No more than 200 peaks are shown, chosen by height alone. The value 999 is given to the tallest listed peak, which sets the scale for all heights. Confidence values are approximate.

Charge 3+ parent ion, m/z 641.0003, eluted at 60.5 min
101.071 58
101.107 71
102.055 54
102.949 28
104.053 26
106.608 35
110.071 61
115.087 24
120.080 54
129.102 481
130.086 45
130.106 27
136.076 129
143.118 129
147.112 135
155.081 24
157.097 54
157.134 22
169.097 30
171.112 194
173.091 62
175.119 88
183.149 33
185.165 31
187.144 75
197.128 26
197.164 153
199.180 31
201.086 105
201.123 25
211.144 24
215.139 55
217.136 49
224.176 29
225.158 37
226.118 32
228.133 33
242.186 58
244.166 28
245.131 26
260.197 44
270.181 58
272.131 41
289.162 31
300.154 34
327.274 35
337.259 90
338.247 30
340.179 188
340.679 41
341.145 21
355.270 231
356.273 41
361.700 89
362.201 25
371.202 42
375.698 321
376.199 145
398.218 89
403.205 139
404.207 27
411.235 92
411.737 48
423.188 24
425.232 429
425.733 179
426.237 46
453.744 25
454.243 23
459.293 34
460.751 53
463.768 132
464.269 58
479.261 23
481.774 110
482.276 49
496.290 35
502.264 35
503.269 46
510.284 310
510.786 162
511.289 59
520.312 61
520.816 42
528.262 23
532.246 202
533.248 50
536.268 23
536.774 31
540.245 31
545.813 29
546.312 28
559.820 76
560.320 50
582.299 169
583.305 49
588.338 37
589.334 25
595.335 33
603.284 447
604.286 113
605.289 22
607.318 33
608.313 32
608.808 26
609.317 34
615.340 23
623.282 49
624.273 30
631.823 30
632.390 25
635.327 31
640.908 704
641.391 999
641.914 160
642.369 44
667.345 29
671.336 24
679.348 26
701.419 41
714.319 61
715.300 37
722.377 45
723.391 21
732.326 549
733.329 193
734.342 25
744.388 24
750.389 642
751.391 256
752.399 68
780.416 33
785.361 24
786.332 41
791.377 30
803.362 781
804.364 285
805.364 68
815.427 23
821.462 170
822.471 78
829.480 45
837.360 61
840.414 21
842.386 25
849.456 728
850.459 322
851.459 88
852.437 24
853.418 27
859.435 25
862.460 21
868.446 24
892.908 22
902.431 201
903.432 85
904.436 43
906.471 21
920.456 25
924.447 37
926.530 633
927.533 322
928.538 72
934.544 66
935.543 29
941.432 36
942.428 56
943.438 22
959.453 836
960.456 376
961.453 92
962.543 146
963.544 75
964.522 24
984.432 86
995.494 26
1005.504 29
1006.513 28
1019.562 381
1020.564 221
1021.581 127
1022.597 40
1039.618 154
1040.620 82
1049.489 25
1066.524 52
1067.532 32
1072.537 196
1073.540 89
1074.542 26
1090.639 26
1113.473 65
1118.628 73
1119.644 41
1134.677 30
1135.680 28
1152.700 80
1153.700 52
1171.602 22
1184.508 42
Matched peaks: y1 at 175.119 | y2 at 289.162 | y3 at 403.205 | y4 at 532.246 | y5 at 603.284 | y6 at 732.326 | y7 at 803.362 | y8 at 902.431 | y9 at 959.453 | y10 at 1072.537 | y10++ at 536.774 | y11 at 1171.602 | b3 at 371.202 | b6 at 582.299 | b7 at 679.348 | b7++ at 340.179 | b8 at 750.389 | b8++ at 375.698 | b9 at 849.456 | b9++ at 425.232 | b10 at 962.543 | b10++ at 481.774 | b11 at 1019.562 | b11++ at 510.284 | b12 at 1118.628 | b12++ at 559.820 | b13++ at 595.335 | y6-H2O at 714.319 | y6-NH3 at 715.300 | y7-NH3 at 786.332 | y9-NH3 at 942.428 | y10-NH3++ at 528.262 | b4-NH3++ at 226.118 | a9 at 821.462 | a10 at 934.544 | a12 at 1090.639 | parent-NH3+++ at 635.327 | internal GV-CO at 129.102 | internal AV-CO at 143.118 | internal PG at 155.081 | internal GV at 157.097 | internal PA at 169.097 | internal AV at 171.112 | internal AE-CO at 173.091 | internal VP at 197.128 | internal AE at 201.086 | internal GVA at 228.133 | internal VIG at 270.181 | internal VAE at 300.154 | internal PGGPAV at 479.261 | imm E at 102.055 | internal GV-CO iso1 at 130.106 | b7++ iso1 at 340.679 | b8++ iso1 at 376.199 | y3 iso1 at 404.207 | b9++ iso1 at 425.733 | b9++ iso2 at 426.237 | b10++ iso1 at 482.276 | b11++ iso1 at 510.786 | b11++ iso2 at 511.289 | y4 iso1 at 533.248 | b12++ iso1 at 560.320 | b6 iso1 at 583.305 | y5 iso1 at 604.286 | y5 iso2 at 605.289 | y6 iso1 at 733.329 | b8 iso1 at 751.391 | b8 iso2 at 752.399 | y7 iso1 at 804.364 | y7 iso2 at 805.364 | a9 iso1 at 822.471 | b9 iso1 at 850.459 | b9 iso2 at 851.459 | y8 iso1 at 903.432 | y8 iso2 at 904.436 | a10 iso1 at 935.543 | y9-NH3 iso1 at 943.438 | y9 iso1 at 960.456 | y9 iso2 at 961.453 | b10 iso1 at 963.544 | b11 iso1 at 1020.564 | y10 iso1 at 1073.540 | y10 iso2 at 1074.542
Ranked matches:
1. DRVPGGPAVIGVAEAENNR | 0.99
Precursor mass error: -1.2 ppm | Matched intensity: 61% | Bonds covered: 14 of 18 | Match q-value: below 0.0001 | Species: Bacteroides intestinalis | Observed mass: 1919.979 Da
Likely interfering peptide: KLLPQIEAQLK, 2+, precursor 640.90. Ions: y1 at 147.112 | b2 at 242.186 | y2 at 260.197 | b3 at 355.270 | y4 at 459.293 | y5 at 588.338 | y6 at 701.419 | y7 at 829.480 | y8 at 926.530 | y9 at 1039.618 | y10 at 1152.700

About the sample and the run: The study asks how gut Bacteroides and Parabacteroides hosts adapt to persistent phage infection (crAss-like and other phages), allowing phage and host to coexist. Four phage-host pairs were serially co-cultured with phage, or without phage as controls, for 5 days in FAB medium, with 4 biological replicates each. Cell pellets and culture supernatants were collected at mid-log phase on day 5 for proteomics. Cleaved with trypsin. The fragmentation method was HCD, and the measurements were made on Orbitrap Exploris 480.